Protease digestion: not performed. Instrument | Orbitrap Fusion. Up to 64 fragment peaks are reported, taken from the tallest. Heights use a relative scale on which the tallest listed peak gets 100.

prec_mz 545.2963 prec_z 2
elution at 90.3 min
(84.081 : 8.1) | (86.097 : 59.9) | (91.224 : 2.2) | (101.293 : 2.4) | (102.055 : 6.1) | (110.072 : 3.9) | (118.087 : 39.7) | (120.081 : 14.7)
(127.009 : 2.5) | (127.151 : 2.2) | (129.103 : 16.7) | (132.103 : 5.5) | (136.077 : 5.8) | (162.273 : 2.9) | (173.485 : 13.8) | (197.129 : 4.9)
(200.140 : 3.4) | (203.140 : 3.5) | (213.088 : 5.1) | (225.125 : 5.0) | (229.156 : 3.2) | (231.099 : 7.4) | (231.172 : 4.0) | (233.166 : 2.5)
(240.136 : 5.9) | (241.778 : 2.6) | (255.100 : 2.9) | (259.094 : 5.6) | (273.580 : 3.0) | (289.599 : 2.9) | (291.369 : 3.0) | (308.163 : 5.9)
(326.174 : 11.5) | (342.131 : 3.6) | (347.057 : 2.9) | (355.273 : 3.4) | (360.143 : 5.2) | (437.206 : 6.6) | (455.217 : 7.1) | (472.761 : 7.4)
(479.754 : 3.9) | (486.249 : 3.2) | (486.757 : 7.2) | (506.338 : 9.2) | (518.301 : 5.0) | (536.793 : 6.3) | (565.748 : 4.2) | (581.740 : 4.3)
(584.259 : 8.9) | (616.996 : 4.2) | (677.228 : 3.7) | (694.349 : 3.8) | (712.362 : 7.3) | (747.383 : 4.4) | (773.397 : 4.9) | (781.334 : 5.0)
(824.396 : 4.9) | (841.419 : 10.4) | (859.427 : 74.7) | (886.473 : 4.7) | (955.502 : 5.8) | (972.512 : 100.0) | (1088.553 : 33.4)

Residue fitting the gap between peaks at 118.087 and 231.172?
The spacing comes out at 113.085. That corresponds to leucine or isoleucine (L/I), residue mass 113.084.

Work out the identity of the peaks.
y1 +V 118.087, y2 +I 231.172, y4 +KF 506.338, b2 +(-17.03)-QL 225.125, b3 +T 326.174, b4 +E 455.217, b5 +E 584.259, b6 +K 712.362, b7 +F 859.427, b8 +I 972.512, b8^2+ 486.757, b3-H2O 308.163, b4-H2O 437.206, b6-H2O 694.349, b7-H2O 841.419, a2 197.129, internal TE-H2O 213.088, internal TE 231.099, internal EE 259.094, internal TEE-H2O 342.131, internal TEE 360.143, internal EKFI 518.301, imm. K-NH3 84.081, imm. L/I 86.097, imm. E 102.055, imm. F 120.081

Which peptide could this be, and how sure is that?
(-17.03)-QLTEEKFIV (confidence 99%)